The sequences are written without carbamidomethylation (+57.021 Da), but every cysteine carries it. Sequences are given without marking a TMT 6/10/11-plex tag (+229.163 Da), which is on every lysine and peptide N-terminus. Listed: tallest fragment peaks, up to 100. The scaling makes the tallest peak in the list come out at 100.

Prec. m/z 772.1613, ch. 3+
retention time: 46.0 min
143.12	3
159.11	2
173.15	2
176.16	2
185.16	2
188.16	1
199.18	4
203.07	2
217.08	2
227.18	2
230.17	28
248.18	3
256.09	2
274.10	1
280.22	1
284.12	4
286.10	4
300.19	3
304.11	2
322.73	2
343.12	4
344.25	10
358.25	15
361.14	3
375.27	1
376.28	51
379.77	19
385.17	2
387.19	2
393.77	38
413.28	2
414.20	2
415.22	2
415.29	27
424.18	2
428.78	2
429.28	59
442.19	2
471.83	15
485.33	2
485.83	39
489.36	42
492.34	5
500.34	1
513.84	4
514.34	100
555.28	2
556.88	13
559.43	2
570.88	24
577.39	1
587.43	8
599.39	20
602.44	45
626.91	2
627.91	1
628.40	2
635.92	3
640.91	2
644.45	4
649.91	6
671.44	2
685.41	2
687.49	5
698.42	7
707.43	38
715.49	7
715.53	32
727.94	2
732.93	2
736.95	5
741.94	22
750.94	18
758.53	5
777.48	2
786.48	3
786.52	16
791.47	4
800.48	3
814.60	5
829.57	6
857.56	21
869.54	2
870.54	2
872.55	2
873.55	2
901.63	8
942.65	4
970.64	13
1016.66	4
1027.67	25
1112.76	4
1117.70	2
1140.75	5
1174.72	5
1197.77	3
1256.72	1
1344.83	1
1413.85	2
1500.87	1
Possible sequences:
  KGAAALGIGTDSVILIK	99%
Modified residues: only the fixed ones
Monoisotopic mass: 2313.4604 Da
Share of listed intensity explained: 82%
Cleavages seen: 16 of 16
Protein: Glutamate decarboxylase 2 (Gad2, Q05683)
Explained peaks: 199.18: int IL-CO, 203.07: int DS, 217.08: int TD, 227.18: int IL, 230.17: whole tag, 256.09: int GTD-H2O, 274.10: int GTD, 286.10: int TDS-H2O, 300.19: int SVI, 304.11: int TDS, 322.73: b(2)(2+), 358.25: b(3)(2+), 361.14: int GTDS, 376.28: y(1), 387.19: int IGTD, 393.77: b(4)(2+), 413.28: int SVIL, 415.22: int DSVI, 429.28: b(5)(2+), 485.83: b(6)(2+), 489.36: y(2), 514.34: b(7)(2+), 559.43: a(1), 570.88: b(8)(2+), 587.43: b(1), 599.39: b(9)(2+), 602.44: y(3), 640.91: b(10)-H2O(2+), 644.45: b(2), 649.91: b(10)(2+), 687.49: a(3), 698.42: b(11)-H2O(2+), 707.43: b(11)(2+), 715.49: b(3), 715.53: y(4), 741.94: b(12)-H2O(2+), 750.94: b(12)(2+), 758.53: a(4), 786.52: b(4), 791.47: b(13)-H2O(2+), 800.48: b(13)(2+), 814.60: y(5), 829.57: a(5), 857.56: b(5), 901.63: y(6), 942.65: a(6), 970.64: b(6), 1016.66: y(7), 1027.67: b(7), 1112.76: a(8), 1117.70: y(8), 1140.75: b(8), 1174.72: y(9), 1197.77: b(9), 1344.83: y(11), 1413.85: b(11), 1500.87: b(12)

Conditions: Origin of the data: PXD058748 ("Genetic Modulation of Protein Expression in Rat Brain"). Sampled organism(s): Rattus norvegicus. The sample: material: whole brain. Digestion was done with trypsin. The mass spectrometer used was Orbitrap Fusion, with HCD as the fragmentation method.